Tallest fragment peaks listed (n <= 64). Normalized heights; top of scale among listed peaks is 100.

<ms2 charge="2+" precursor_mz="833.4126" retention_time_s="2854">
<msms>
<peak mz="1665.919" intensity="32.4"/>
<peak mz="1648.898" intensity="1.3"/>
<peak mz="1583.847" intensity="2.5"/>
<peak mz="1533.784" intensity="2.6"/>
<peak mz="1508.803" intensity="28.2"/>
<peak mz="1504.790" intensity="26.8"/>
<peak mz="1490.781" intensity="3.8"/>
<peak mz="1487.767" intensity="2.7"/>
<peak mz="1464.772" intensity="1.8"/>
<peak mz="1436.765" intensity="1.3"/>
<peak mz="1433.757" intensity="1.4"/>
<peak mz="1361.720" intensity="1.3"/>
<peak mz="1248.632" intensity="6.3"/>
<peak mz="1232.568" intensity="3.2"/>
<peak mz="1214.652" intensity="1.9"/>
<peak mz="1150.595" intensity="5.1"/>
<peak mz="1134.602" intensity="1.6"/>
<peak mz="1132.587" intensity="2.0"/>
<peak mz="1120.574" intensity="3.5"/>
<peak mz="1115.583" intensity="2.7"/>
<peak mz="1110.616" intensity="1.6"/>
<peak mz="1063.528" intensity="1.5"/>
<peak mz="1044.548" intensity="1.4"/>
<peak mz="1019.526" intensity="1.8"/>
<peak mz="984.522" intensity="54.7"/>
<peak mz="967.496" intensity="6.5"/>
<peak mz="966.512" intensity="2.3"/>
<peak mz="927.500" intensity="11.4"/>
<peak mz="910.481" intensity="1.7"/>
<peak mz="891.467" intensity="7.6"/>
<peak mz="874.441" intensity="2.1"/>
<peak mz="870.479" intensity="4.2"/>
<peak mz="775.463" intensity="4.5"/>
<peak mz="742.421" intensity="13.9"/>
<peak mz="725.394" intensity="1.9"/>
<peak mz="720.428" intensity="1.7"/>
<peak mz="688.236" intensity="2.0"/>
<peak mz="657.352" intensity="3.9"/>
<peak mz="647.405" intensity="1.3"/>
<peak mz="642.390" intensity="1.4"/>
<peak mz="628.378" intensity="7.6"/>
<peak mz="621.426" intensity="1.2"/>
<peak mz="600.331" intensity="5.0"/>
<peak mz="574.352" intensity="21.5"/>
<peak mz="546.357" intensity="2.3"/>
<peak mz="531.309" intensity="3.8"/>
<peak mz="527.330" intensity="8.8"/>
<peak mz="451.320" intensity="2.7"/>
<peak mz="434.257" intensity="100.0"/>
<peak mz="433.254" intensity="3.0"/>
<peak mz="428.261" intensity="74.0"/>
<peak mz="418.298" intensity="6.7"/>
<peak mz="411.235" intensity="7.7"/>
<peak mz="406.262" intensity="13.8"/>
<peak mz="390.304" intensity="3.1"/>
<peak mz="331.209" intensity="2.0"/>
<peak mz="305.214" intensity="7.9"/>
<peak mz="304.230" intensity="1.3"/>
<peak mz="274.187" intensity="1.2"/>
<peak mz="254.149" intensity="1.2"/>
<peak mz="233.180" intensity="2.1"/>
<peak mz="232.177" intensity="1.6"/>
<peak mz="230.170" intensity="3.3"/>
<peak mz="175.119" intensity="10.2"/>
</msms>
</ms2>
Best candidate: [TMTpro]-EPC[Trioxidation]GGQNTVPGVR [90%]
Error: -0.4 ppm | Intensity explained: 61% | Cleavages seen: 12 of 12 | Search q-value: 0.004 | Observed mass: 1664.811 Da | Residues whose order the peaks leave open: none
Fragment annotation: {"434.257": "b1", "428.261": "y4", "984.522": "y10", "742.421": "y7", "406.262": "a1", "927.500": "y9", "175.119": "y1", "527.330": "y5", "305.214": "tag ion", "411.235": "y4-NH3", "628.378": "y6", "967.496": "y10-NH3", "870.479": "y8", "531.309": "b2", "1232.568": "y12", "966.512": "y10-H2O", "331.209": "y3", "725.394": "y7-NH3", "910.481": "y9-NH3", "254.149": "VPG internal", "274.187": "y2"}

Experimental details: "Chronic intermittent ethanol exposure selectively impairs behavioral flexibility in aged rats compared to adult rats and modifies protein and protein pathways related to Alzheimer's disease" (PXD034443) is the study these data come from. The sample was sourced from Rattus norvegicus. Sample conditions: material: hippocampus; time: aged (70 weeks old at start); tmt mix: ethanol gavage and water gavage rats; fraction: 10. Digestion: trypsin. Acquisition was done on Q Exactive HF.